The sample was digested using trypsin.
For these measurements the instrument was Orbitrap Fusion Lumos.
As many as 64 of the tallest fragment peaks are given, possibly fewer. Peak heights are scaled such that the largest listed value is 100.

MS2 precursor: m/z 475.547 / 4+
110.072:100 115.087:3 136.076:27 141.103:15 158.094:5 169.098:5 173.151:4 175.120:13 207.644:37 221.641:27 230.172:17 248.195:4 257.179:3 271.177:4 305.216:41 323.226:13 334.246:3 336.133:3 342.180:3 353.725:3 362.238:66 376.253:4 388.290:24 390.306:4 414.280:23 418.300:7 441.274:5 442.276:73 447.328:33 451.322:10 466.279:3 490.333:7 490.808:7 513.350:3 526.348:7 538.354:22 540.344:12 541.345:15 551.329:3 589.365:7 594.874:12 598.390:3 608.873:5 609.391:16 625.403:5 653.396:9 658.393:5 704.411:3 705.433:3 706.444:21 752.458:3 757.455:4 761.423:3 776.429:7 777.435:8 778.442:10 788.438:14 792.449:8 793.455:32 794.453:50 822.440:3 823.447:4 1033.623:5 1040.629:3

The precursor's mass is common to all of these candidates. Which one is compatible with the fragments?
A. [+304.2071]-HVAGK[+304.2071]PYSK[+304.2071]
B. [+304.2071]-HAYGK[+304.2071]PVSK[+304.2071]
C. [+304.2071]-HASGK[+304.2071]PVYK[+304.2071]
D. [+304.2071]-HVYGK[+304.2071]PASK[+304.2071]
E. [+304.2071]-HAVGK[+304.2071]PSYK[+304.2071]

It's D: [+304.2071]-HVYGK[+304.2071]PASK[+304.2071]. b and y ions matched in the spectrum: 6 for A, 4 for B, 3 for C, 12 for D and 3 for E.

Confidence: 0.99
Peak assignments: imm. H (110.072), imm. Y (136.076), b1²⁺ (221.641), b2²⁺ (271.177), intact tag (305.216), y4²⁺ (353.725), a1 (414.280), b1 (442.276), y1 (451.322), a2 (513.350), y2 (538.354), b2 (541.345), y6²⁺ (598.390), y3 (609.391), internal-YGK[+304.2071] (653.396), b3 (704.411), y4 (706.444), b4 (761.423)